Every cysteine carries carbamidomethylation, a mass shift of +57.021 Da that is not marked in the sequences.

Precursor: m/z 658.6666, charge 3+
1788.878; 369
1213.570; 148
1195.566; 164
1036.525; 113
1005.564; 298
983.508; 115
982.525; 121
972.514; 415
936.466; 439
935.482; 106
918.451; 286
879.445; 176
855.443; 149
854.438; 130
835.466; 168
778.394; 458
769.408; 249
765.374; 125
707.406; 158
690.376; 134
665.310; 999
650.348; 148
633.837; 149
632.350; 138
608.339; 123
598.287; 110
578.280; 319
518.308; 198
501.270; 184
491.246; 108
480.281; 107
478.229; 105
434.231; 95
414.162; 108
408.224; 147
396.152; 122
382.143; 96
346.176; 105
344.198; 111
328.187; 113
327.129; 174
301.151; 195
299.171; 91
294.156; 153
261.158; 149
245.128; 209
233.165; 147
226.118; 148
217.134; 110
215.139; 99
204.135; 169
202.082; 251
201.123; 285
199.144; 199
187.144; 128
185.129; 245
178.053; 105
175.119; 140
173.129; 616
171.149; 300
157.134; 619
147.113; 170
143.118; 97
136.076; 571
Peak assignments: 147.113 -> y1 +K; 434.231 -> y4 +TGE; 491.246 -> y5 +G; 578.280 -> y6 +S; 665.310 -> y7 +S; 778.394 -> y8 +L; 879.445 -> y9 +T; 936.466 -> y10 +G; 1213.570 -> y13 +GGY; 201.123 -> b2 +SL; 501.270 -> b5 +SNV; 918.451 -> y10-H2O; 1195.566 -> y13-H2O; 598.287 -> y13-H2O++; 173.129 -> a2; 301.151 -> int SNV; 136.076 -> imm. Y
Leading candidate: SLSNVLFGGYGTLSSGTGEK (secure, 99%)
Monoisotopic mass: 1972.9742 Da
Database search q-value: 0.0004
Residues whose order the peaks leave open: S1-L2, S3-V5, L6-F7, G8-Y10, T17-E19

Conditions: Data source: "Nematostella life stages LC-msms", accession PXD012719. Organism(s): Nematostella vectensis. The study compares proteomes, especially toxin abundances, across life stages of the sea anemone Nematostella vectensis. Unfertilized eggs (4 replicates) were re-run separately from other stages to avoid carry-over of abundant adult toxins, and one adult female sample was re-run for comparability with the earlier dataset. Digestion: trypsin. The instrument was Q Exactive. These are deconvoluted peaks, so an ion of higher charge, the precursor included, can appear at its 1+ m/z.